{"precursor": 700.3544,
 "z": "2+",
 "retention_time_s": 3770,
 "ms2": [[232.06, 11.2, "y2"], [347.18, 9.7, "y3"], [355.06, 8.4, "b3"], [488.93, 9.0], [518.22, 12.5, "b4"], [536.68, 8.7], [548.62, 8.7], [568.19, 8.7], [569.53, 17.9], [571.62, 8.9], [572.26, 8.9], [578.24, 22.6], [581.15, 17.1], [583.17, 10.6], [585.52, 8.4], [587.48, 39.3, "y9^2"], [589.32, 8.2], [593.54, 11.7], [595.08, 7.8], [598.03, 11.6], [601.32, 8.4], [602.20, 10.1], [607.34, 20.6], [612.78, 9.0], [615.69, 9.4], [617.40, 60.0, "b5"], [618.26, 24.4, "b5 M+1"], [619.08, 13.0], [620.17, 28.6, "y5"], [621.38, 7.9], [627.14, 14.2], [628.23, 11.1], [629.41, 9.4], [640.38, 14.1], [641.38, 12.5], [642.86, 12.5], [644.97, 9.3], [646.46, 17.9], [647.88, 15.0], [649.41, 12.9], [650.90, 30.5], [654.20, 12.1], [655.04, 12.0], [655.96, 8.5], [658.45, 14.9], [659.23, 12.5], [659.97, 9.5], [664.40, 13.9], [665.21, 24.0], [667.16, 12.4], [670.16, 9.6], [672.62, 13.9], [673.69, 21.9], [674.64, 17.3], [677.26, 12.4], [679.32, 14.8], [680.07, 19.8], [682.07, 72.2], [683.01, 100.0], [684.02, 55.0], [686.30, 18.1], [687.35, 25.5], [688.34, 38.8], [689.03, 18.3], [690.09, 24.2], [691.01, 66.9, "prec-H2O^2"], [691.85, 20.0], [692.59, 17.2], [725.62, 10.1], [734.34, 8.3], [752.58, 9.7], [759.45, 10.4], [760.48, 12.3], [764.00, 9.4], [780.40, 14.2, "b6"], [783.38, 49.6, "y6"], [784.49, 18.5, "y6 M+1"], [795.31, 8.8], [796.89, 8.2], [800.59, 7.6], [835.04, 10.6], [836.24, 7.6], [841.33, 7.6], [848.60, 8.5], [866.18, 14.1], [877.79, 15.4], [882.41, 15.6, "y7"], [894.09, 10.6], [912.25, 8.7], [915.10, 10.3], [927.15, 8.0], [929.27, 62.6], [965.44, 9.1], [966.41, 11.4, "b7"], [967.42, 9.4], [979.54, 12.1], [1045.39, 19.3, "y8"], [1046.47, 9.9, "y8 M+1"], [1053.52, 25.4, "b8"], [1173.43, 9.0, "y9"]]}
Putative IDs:
- LLQYVYWSN[+0.9840]GR (98%)
Modifications: deamidation on N9
Chemical formula: C66H94N16O18
Calculated mass: 1398.6932 Da
Cleavages seen: 8 of 10
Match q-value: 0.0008
Observed mass: 1398.694 Da
Order not fixed by the main ion series: G10-R11

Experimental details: Protein digestion was performed with trypsin. The fragments were produced by CID. Fragment m/z values are accurate only to about 0.5.